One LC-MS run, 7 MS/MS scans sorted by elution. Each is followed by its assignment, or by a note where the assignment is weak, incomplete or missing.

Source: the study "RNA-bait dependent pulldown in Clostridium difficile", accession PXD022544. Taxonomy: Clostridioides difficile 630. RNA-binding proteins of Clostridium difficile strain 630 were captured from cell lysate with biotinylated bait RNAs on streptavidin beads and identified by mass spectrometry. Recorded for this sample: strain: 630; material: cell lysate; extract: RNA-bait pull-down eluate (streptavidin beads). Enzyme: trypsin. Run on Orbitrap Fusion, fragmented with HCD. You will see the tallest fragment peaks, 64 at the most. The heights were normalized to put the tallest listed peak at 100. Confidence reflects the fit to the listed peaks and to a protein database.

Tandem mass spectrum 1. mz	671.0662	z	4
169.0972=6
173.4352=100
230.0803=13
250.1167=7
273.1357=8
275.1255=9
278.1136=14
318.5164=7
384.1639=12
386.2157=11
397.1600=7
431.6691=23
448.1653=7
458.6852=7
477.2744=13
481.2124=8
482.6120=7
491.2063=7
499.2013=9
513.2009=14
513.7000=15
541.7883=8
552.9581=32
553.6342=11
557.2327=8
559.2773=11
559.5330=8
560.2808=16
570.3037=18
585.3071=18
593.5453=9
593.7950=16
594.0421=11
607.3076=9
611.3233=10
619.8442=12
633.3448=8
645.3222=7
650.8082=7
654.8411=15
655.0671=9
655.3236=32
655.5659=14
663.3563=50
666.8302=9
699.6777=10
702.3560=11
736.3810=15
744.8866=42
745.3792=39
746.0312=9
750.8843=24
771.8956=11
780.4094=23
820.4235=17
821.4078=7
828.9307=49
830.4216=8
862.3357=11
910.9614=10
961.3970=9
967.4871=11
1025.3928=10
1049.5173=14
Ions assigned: -
Candidate sequences: not identified

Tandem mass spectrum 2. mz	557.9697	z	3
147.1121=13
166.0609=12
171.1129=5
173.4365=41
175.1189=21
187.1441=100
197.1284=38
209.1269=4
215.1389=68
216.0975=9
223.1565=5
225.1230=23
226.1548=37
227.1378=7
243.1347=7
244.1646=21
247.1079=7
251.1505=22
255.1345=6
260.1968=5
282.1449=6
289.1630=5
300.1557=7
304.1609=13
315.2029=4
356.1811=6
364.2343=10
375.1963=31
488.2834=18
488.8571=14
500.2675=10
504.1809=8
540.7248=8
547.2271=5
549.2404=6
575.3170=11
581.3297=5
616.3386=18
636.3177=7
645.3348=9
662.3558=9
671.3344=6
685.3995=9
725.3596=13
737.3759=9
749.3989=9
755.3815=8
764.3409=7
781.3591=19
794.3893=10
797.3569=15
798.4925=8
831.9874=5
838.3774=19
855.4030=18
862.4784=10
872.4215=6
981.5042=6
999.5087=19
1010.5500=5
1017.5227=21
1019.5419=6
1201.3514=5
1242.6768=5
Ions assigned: y1 = 147.1121 | y2 = 244.1646 | y3 = 315.2029 | y5 = 575.3170 | y6 = 662.3558 | y9 = 1017.5227 | y11 = 1242.6768 | b2 = 215.1389 | b9 = 1010.5500 | y2-H2O = 226.1548 | y2-NH3 = 227.1378 | y9-H2O = 999.5087 | y9-H2O++ = 500.2675 | b2-H2O = 197.1284 | a2 = 187.1441 | internal P[+15.9949]EL = 356.1811 | internal PKP[+15.9949]EL = 581.3297
Candidate sequences:
#1 TISQPKP[+15.9949]ELSPYAPK (prob. 0.70)

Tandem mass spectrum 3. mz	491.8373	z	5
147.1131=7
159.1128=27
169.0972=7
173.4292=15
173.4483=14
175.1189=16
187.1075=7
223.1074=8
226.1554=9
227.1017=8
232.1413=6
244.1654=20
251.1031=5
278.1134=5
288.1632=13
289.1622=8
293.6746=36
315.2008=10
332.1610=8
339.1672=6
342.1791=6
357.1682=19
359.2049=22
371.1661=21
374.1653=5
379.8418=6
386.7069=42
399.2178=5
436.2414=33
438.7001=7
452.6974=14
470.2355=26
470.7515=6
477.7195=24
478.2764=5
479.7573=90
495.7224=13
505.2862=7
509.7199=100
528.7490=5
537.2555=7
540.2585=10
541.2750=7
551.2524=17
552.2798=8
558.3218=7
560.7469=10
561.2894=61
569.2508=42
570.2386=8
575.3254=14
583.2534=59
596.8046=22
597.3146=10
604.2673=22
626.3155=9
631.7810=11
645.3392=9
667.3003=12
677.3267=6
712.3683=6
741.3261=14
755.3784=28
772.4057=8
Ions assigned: y1 = 175.1189 | y3 = 359.2049 | y5++ = 293.6746 | y7 = 772.4057 | y7++ = 386.7069 | y8++ = 436.2414 | y9++ = 479.7573 | y10++ = 561.2894 | y11++ = 596.8046 | y12++ = 645.3392 | b4 = 604.2673 | b5 = 741.3261 | b5++ = 371.1661 | b6++ = 452.6974 | b7++ = 509.7199 | b8++ = 583.2534 | b9++ = 631.7810 | b10++ = 667.3003 | y3-NH3 = 342.1791 | y7-NH3 = 755.3784 | y9-H2O++ = 470.7515 | y10-H2O++ = 552.2798 | b5-CH4SO = 677.3267 | internal SV-CO = 159.1128 | internal PA = 169.0972 | internal SV = 187.1075 | internal YS-CO = 223.1074 | internal YS = 251.1031 | internal YN = 278.1134 | internal PAY = 332.1610
Candidate sequences:
#1 RYM[+15.9949]HHYNFPAYSVGEARPSR selected as M+1 (prob. 0.85)
#2 RYMH[+15.9949]HYNFPAYSVGEARPSR selected as M+1 (prob. 0.10)
Localization is not certain.
Calculated mass: 2453.1447 Da
Bond coverage: 13 of 19
Protein match: Polyribonucleotide nucleotidyltransferase (pnp, Q18BI4)

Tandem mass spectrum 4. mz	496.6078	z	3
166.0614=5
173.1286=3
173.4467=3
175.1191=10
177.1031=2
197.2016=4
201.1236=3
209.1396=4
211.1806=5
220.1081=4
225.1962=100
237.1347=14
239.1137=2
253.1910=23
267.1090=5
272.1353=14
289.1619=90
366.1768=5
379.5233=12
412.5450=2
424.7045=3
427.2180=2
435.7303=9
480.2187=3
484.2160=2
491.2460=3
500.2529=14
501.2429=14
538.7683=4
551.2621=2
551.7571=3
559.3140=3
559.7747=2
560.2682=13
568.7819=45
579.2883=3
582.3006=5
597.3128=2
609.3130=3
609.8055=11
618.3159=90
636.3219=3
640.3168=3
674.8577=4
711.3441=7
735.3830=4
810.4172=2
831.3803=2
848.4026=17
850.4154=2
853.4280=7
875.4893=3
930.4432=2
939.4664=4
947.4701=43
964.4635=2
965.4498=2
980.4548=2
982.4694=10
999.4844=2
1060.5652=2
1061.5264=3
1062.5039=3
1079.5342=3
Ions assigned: y1 = 175.1191 | y2 = 289.1619 | y4 = 501.2429 | y7++ = 435.7303 | y8++ = 500.2529 | y9++ = 568.7819 | y9+++ = 379.5233 | y10++ = 618.3159 | y10+++ = 412.5450 | y11++ = 674.8577 | b2 = 253.1910 | y2-NH3 = 272.1353 | y4-NH3 = 484.2160 | y5-NH3 = 640.3168 | y7-NH3 = 853.4280 | y7-NH3++ = 427.2180 | y8-NH3 = 982.4694 | y8-H2O++ = 491.2460 | y9-H2O++ = 559.7747 | y9-NH3++ = 560.2682 | y10-H2O++ = 609.3130 | y10-NH3++ = 609.8055 | a2 = 225.1962 | internal VH-CO = 209.1396 | internal VH = 237.1347 | internal HE-CO = 239.1137 | internal HE = 267.1090 | internal VHE = 366.1768 | internal VHEN = 480.2187
Candidate sequences:
#1 [+26.0157]-LIVHENVRPDNR (prob. 0.85)
Calculated mass: 1486.8005 Da
Error: +0.7 ppm
Bond coverage: 8 of 11
Protein match: Polyribonucleotide nucleotidyltransferase (pnp, Q18BI4)

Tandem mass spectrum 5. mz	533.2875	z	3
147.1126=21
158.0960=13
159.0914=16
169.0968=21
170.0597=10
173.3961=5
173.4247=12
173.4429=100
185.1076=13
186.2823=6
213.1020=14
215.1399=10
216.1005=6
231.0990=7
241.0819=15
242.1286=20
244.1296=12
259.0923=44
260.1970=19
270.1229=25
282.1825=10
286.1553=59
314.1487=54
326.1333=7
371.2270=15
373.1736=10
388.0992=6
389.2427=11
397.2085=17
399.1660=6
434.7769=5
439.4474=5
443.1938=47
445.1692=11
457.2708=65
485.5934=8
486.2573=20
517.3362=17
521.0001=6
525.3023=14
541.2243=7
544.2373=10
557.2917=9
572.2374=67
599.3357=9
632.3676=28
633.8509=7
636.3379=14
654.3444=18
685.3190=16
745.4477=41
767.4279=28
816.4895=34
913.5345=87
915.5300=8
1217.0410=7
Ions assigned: y1 = 147.1126 | y2 = 260.1970 | y3 = 389.2427 | y4 = 517.3362 | y5 = 632.3676 | y6 = 745.4477 | y7 = 816.4895 | y8 = 913.5345 | y8++ = 457.2708 | b2 = 314.1487 | b3 = 443.1938 | b4 = 572.2374 | b5 = 685.3190 | y3-H2O = 371.2270 | y11-H2O++ = 633.8509 | a2 = 286.1553 | internal PA = 169.0968 | internal EE-CO = 231.0990 | internal EE-H2O = 241.0819 | internal DK = 244.1296 | internal EE = 259.0923 | internal IPA = 282.1825 | internal DKE = 373.1736 | internal PALD = 397.2085 | internal LDKE = 486.2573 | internal PALDK = 525.3023 | internal PALDKE = 654.3444 | imm(W) = 159.0914
Candidate sequences:
#1 [+26.0157]-TWEEIPALDKELK (prob. 0.90)
Calculated mass: 1596.8399 Da
Error: +0.5 ppm
Bond coverage: 11 of 12
Protein match: Maltose/maltodextrin-binding periplasmic protein (malE, P0AEX9)

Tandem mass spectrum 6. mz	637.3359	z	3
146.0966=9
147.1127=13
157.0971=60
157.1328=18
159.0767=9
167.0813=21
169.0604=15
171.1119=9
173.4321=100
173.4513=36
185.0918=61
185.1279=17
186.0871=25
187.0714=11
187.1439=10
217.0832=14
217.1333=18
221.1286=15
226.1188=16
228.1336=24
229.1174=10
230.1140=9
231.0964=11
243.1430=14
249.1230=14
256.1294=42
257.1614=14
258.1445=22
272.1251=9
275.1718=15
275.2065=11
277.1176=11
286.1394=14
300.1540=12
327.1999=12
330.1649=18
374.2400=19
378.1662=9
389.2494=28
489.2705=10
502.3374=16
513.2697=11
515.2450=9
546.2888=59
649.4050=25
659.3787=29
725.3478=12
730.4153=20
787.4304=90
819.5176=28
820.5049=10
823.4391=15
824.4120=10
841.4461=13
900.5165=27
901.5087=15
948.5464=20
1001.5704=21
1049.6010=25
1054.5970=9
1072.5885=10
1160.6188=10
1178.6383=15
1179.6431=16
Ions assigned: y1 = 147.1127 | y2 = 275.2065 | y3 = 389.2494 | y4 = 502.3374 | y5 = 649.4050 | y7 = 819.5176 | y8 = 948.5464 | y9 = 1049.6010 | y10 = 1178.6383 | b2 = 185.0918 | b3 = 256.1294 | y10-H2O = 1160.6188 | b2-H2O = 167.0813 | a2 = 157.0971 | a3 = 228.1336 | internal ALD = 300.1540 | internal LDT = 330.1649 | internal TFE = 378.1662 | y10 13C = 1179.6431
Candidate sequences:
#1 [+42.0106]-AAALDTFETEGLFLNKK (prob. 0.90)
Calculated mass: 1908.9833 Da
Error: +1.3 ppm
Bond coverage: 11 of 16

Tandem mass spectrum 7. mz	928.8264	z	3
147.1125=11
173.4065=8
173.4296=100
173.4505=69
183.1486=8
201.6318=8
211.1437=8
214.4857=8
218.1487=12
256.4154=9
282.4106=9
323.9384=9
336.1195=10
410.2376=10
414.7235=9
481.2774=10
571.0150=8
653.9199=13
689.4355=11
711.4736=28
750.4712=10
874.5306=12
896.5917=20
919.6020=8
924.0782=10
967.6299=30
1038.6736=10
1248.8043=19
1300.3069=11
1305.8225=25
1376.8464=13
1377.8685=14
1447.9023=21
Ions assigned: y1 = 147.1125 | y2 = 218.1487 | y7 = 711.4736 | y9 = 896.5917 | y10 = 967.6299 | y11 = 1038.6736 | y13 = 1248.8043 | y14 = 1305.8225 | y15 = 1376.8464 | y16 = 1447.9023 | b3 = 336.1195 | internal PLAAG = 410.2376
Candidate sequences:
#1 DGYGNN[+0.9840]GM[+15.9949]LVDALAAGPLAAGKGPILLAK (prob. 0.75)
#2 DGYGN[+0.9840]NGM[+15.9949]LVDALAAGPLAAGKGPILLAK (prob. 0.15)
Protein match: Cell wall binding protein cwp2 (cwp2, Q183M5)